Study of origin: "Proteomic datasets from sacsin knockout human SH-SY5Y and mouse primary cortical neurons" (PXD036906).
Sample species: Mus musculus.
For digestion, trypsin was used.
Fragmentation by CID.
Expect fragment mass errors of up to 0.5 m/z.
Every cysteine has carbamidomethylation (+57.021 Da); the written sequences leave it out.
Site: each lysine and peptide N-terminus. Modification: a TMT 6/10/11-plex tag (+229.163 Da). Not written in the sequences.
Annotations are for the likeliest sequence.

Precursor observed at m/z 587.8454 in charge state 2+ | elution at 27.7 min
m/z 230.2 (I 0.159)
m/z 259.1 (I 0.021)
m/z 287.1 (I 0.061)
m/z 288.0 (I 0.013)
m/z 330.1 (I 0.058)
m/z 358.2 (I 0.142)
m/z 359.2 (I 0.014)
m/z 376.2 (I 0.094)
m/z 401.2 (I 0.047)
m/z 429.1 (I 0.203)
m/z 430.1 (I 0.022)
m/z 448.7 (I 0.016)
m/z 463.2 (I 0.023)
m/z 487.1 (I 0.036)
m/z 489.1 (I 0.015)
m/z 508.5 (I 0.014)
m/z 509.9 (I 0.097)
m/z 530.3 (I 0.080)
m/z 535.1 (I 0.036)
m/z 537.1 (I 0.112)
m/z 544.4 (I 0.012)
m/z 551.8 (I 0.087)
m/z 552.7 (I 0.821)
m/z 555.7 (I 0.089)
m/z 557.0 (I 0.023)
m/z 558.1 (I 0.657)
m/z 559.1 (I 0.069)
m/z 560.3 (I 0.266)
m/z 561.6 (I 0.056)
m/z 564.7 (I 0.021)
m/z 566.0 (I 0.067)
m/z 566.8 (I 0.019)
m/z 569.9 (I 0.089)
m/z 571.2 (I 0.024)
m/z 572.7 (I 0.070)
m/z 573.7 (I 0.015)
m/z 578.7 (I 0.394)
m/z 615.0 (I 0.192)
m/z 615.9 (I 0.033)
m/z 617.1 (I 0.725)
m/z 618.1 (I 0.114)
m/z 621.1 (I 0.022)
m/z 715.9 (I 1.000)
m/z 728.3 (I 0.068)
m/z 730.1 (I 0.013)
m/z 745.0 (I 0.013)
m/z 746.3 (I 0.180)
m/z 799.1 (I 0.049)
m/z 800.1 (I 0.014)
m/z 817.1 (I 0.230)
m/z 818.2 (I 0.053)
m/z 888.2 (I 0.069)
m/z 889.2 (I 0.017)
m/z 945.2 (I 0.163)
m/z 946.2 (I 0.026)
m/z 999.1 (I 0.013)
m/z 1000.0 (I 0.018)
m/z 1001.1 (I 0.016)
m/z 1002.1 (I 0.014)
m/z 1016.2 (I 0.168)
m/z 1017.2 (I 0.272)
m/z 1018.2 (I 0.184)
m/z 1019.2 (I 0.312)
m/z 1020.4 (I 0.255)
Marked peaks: y(1) at 376.2, y(2) at 463.2, y(3) at 560.3, y(4) at 617.1, y(5) at 746.3, y(6) at 817.1, y(7) at 888.2, b(1) at 287.1, b(3) at 429.1, b(4) at 558.1, b(5) at 615.0, y(5)-H2O at 728.3, a(1) at 259.1, a(2) at 330.1, a(3) at 401.2, b(2) or y(1)-H2O at 358.2, precursor-H2O^2 at 578.7, b(3) 13C at 430.1, b(4) 13C at 559.1, b(5) 13C at 615.9, y(4) 13C at 618.1, y(6) 13C at 818.2, y(7) 13C at 889.2
Matches: {"GAAEGPSK": "99%"}
Molecular formula: C45[13C]8H89N11[15N]2O16 | Calculated mass: 1173.6759 Da | Mass error: +0.3 ppm | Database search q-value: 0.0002 | Protein: Cleavage and polyadenylation specificity factor subunit 1 (Cpsf1, Q9EPU4) | Species: Mus musculus | Measured neutral mass: 1173.676 Da | Stretches of unproven order: none